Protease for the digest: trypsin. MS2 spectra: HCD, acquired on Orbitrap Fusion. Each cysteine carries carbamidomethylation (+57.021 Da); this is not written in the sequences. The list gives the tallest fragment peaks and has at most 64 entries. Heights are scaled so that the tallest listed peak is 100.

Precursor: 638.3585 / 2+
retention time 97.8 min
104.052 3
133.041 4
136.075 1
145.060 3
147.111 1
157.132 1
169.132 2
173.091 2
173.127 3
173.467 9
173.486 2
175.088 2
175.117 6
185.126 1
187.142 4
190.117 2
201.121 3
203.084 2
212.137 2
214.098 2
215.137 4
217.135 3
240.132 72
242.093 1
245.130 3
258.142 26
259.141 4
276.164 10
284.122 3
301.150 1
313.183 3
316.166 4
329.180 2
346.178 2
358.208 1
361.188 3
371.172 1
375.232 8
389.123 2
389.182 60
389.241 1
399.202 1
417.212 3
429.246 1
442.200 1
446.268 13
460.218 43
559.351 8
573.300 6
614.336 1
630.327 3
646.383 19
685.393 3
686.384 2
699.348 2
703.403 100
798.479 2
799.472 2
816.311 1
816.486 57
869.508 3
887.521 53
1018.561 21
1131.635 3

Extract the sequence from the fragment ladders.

The precursor at m/z 638.3585 with charge 2+ has a neutral mass of 1274.702 Da.

y ladder from the C-terminus, baseline water + proton = 19.018:
y1 175.117: +156.099 = R
y2 276.164: +101.047 = T
y3 375.232: +99.068 = V
y4 446.268: +71.036 = A
y5 559.351: +113.083 = L/I
y6 646.383: +87.032 = S
y7 703.403: +57.020 = G
y8 816.486: +113.083 = L/I
y9 887.521: +71.035 = A
y10 1018.561: +131.040 = M
y11 1131.635: +113.074 = L/I
From the final y ion to the full peptide (MH+): 144.07 = an unresolved gap

b ions, from the N-terminus, starting at a proton (1.007):
b 145.060: +144.053 = possibly G + S (order not shown)
b 258.142: +113.082 = L/I
b 389.182: +131.040 = M
b 460.218: +71.036 = A
b 573.300: +113.082 = L/I
b 630.327: +57.027 = G

Putting the steps together: <gap 144.053>LMALGSLAVTR. This is not a full sequence. Each L may be isoleucine.

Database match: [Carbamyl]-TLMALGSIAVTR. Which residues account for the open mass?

[Carbamyl]-T accounts for the 144.053 gap (calc. 144.053).
Peptide mass: 1274.702 Da (calculated).

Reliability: 90%
What each peak is:
104.05,imm(M)
145.06,b1
157.13,int AL-CO
173.13,int SI-CO
175.09,int MA-CO
175.12,y1
185.13,int AL
201.12,int SI
203.08,int MA
217.14,int LM-CO
240.13,b2-H2O
245.13,int LM
258.14,b2
276.16,y2
316.17,int LMA
329.18,int ALGS
358.21,y3-NH3
361.19,a3
371.17,b3-H2O
375.23,y3
389.18,b3
429.25,y4-NH3
446.27,y4
460.22,b4
559.35,y5
573.30,b5
630.33,b6
646.38,y6
685.39,y7-H2O
699.35,b7-H2O
703.40,y7
798.48,y8-H2O
816.49,y8
869.51,y9-H2O
887.52,y9
1018.56,y10
1131.64,y11